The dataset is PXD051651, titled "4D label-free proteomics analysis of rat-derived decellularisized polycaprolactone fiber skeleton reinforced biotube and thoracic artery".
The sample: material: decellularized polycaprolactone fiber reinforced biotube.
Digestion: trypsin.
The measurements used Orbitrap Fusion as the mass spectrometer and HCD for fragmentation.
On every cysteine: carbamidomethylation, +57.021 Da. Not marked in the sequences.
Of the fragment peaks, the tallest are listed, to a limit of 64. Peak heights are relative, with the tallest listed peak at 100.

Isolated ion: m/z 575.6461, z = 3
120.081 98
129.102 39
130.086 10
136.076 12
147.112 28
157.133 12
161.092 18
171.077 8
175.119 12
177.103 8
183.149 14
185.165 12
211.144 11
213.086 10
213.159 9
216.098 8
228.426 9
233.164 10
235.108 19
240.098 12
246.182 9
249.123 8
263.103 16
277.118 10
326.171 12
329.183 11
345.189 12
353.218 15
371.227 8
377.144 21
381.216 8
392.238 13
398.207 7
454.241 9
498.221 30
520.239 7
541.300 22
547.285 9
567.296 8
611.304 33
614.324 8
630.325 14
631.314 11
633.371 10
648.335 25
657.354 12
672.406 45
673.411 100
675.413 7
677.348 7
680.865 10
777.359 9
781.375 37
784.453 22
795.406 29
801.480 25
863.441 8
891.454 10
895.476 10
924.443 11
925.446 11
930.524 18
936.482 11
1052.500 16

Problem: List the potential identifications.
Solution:
* KFPSSTFEQVSQLVK | very strong

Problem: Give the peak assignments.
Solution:
120.081	F immonium
129.102	y1-H2O
130.086	y1-NH3
147.112	y1
185.165	LV-CO internal
213.159	LV internal
216.098	SQ internal
246.182	y2
249.123	TF internal
277.118	FE internal
329.183	SQL internal
392.238	y7-H2O^2
398.207	b7^2
520.239	PSSTF internal
547.285	b5
630.325	b6-H2O
631.314	b6-NH3
648.335	b6
673.411	y6
784.453	y7-NH3
795.406	b7
801.480	y7
924.443	b8
925.446	b8 M+1
930.524	y8
1052.500	b9